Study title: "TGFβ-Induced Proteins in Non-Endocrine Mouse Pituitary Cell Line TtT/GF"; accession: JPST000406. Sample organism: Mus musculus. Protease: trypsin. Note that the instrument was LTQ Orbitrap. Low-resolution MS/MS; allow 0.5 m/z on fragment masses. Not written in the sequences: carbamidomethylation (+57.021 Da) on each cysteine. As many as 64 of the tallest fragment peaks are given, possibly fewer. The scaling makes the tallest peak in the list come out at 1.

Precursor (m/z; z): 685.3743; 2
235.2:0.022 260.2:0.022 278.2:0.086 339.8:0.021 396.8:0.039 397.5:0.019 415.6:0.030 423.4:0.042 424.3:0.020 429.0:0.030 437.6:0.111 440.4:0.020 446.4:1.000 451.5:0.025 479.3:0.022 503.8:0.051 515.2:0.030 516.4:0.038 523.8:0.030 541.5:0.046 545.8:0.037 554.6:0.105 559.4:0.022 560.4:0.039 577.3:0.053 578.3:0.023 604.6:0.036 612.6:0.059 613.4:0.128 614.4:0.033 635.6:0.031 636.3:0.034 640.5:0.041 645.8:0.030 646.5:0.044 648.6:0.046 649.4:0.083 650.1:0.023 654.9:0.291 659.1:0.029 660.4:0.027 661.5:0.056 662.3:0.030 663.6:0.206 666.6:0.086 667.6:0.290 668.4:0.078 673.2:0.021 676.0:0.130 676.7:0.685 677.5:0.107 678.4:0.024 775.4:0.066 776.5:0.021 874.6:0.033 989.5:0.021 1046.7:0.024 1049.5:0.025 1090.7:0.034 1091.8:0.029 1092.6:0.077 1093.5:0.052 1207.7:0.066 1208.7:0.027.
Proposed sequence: VYTDVNTHR[Label:13C(6)]PR[Label:13C(6)]
Posterior probability: 99%
Molecular formula: C46[13C]12H92N20O18
Theoretical neutral mass: 1368.7301 Da
Precursor mass error: +2.9 ppm
Explained intensity: 49%
Backbone bonds with an ion: 5 of 10
Protein: Casein kinase II subunit alpha (Csnk2a1, Q60737)
Taxon: Mus musculus
Measured neutral mass: 1368.734 Da
Residues whose order the peaks leave open: V1-Y2, T3-D4, V5-T7, P10-R11
Assigned peaks: y2 278.2; y3 440.4; y4 577.3; y7(2+) 446.4; y9(2+) 554.6; b4 479.3; b9 1092.6; y2-H2O 260.2; y4-H2O 559.4; y5-H2O 660.4; y5-NH3 661.5; y7-NH3 874.6; y7-H2O(2+) 437.6; y8-NH3 989.5; y9-NH3 1090.7; a2 235.2; parent-H2O(2+) 676.7; y5-NH3 isotope 662.3; y9-NH3 isotope 1091.8; b9 isotope 1093.5